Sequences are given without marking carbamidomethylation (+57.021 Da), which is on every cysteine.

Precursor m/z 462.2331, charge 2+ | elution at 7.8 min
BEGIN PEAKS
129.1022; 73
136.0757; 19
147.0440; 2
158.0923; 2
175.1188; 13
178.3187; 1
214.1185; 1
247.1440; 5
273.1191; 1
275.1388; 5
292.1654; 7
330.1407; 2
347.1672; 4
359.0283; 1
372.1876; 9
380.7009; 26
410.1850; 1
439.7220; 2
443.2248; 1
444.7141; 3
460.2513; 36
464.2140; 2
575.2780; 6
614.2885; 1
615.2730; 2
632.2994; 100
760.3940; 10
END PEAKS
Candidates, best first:
  YKGDLGDR, probability 50%
  YKGDIGDR, probability 50%
I/L variants: identical fragment masses.
Fragment annotation for the first candidate: y6 632.2994 | y4 460.2513 | y7^2 380.7009 | immonium Y 136.0757 | y1 175.1188 | y7 760.3940 | y7-17^2 372.1876 | b2 292.1654 | y5 575.2780 | b2-17 275.1388 | y3 347.1672 | y6-17 615.2730 | y3-17 330.1407 | y1-17 158.0923 | b4 464.2140 | y4-17 443.2248 | y6-18 614.2885 | y2-17 273.1191

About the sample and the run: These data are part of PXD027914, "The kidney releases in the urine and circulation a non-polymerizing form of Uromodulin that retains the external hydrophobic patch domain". Conditions of this sample: organism: Homo sapiens; method: Orbitrap Fusion Lumos, trypsin digest, EThcD. Digest: trypsin. Fragmentation used: HCD.